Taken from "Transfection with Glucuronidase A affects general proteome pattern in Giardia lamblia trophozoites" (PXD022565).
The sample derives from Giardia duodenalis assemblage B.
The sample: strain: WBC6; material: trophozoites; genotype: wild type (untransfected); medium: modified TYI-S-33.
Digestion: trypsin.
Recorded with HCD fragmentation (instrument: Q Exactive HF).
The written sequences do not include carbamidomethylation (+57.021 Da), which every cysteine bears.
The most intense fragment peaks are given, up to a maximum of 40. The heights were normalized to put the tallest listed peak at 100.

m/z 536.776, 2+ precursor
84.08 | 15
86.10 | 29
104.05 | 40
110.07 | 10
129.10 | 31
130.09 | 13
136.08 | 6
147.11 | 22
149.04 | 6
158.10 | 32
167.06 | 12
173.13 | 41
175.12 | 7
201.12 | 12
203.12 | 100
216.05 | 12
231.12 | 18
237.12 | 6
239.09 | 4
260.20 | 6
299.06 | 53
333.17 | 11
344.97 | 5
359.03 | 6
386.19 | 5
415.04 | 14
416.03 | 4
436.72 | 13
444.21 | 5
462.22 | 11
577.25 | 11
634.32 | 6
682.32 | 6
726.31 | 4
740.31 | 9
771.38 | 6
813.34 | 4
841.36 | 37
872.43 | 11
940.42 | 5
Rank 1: SITHNEMLK - secure
Theoretical neutral mass: 1071.5383 Da; Share of listed intensity explained: 41%; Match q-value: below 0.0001
Matched peaks: Imm-K-NH3 84.08, Imm-L/I 86.10, Imm-M 104.05, Imm-H 110.07, y1-H2O 129.10, y1-NH3 130.09, y1 147.11, a2 173.13, b2 201.12, y2 260.20, y6²⁺ 386.19, y7²⁺ 436.72, y5 634.32, b6 682.32, y6 771.38, b7 813.34, y7 872.43
Probably co-isolated: MVTYDEGEK (2+), giving b2 231.12, y3 333.17, y4 462.22, y5 577.25, y6 740.31, y7 841.36, y8 940.42